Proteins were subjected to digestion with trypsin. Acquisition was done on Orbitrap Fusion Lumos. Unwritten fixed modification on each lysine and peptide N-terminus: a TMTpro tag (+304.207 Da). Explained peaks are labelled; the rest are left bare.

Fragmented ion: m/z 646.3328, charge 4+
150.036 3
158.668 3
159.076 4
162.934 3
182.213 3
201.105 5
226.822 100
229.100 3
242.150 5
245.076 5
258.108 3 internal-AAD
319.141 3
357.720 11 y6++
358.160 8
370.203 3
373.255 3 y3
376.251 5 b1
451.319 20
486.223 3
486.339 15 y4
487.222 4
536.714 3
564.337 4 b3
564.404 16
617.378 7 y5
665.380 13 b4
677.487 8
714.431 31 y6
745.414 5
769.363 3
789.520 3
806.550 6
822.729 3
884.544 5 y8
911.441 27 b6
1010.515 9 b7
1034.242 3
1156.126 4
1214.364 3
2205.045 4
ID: ASTTMDVQSAADDTGLPMLVVR (fairly high, 90%)
Mass error: -1.2 ppm | Intensity explained: 36% | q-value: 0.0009 | Neutral mass: 2581.302 Da